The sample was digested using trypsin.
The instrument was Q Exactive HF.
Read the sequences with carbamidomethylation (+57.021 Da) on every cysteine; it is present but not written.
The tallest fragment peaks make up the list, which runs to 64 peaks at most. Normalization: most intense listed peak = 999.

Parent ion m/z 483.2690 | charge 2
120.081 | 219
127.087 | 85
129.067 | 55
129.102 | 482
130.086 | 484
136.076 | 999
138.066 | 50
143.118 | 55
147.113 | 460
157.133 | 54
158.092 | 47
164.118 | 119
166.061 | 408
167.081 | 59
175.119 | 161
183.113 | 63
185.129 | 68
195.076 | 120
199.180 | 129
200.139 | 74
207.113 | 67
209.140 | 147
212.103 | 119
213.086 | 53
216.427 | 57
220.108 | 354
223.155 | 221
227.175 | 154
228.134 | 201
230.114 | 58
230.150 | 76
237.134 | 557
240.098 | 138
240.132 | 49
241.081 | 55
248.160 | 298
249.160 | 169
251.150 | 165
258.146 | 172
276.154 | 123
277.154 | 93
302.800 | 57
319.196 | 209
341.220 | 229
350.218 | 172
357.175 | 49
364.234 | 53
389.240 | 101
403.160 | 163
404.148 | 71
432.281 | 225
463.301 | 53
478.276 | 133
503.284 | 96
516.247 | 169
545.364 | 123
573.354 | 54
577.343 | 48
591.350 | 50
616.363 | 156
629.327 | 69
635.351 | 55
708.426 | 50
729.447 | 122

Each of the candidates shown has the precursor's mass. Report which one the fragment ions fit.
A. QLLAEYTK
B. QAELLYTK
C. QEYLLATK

Candidate C. Matched b and y ions: 2 for A, 3 for B and 6 for C.

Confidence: confident
What each peak is:
* 147.113 = y1
* 248.160 = y2
* 319.196 = y3
* 432.281 = y4
* 545.364 = y5
* 708.426 = y6
* 129.102 = y1-H2O
* 130.086 = y1-NH3
* 230.150 = y2-H2O
* 240.098 = b2-H2O
* 241.081 = b2-NH3
* 403.160 = b3-H2O
* 404.148 = b3-NH3
* 516.247 = b4-H2O
* 629.327 = b5-H2O
* 230.114 = a2
* 136.076 = imm Y
Looks chimeric with: VHIINLEK, charge 2, m/z 483.29; its peaks: b2 237.134, y2 276.154, b3 350.218, y3 389.240, b4 463.301, y4 503.284, b5 577.343, y5 616.363, y6 729.447